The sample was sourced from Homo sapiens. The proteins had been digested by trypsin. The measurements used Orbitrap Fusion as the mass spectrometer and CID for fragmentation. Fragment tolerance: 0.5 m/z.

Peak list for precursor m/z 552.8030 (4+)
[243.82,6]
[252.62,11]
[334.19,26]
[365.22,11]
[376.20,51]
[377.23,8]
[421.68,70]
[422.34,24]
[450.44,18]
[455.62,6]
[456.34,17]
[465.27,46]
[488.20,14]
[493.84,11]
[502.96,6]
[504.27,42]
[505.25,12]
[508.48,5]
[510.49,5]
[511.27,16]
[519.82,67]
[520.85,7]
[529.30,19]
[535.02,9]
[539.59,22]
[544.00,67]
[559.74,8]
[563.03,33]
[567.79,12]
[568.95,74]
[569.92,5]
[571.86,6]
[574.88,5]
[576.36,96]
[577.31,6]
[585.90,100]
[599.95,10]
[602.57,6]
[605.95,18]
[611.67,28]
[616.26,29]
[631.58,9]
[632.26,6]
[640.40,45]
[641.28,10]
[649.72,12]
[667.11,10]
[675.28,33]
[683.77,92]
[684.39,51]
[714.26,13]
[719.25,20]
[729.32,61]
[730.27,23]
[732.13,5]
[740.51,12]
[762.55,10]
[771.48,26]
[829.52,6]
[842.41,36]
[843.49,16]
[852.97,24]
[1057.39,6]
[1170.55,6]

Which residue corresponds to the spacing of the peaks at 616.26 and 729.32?
They sit 113.06 apart, and that matches leucine or isoleucine (L/I) (residue mass 113.08).

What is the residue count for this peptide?
Length: 15 residues.

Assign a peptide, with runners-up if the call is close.
(tmt)-AAEDLLSQIQENYQK(tmt) - almost certain, 99%

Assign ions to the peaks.
252.62 y2(2+), 334.19 y3(2+), 365.22 b5(2+), 376.20 y1, 377.23 y1 iso1, 455.62 y5(2+), 456.34 b7-18(2+), 465.27 b7(2+), 504.27 y2, 505.25 y2 iso1, 519.82 y6(2+), 529.30 b8(2+), 567.79 y7-17(2+) or y7-18(2+), 576.36 y7(2+), 585.90 b9(2+), 616.26 b4, 640.40 y8(2+), 649.72 b10(2+), 683.77 y9(2+), 714.26 b11(2+), 729.32 b5, 730.27 b5 iso1, 740.51 y10(2+), 762.55 b12-18(2+), 771.48 b12(2+), 842.41 b6, 843.49 b6 iso1, 852.97 b13(2+), 1057.39 b8, 1170.55 b9

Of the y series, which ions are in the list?
y1, y2, y3, y5, y6, y7, y8, y9 and y10.

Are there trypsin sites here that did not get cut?
Missed cleavages: none.

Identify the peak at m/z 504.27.
Peak at m/z 504.27, assigned y2: the last 2 residues (QK), charge 1+.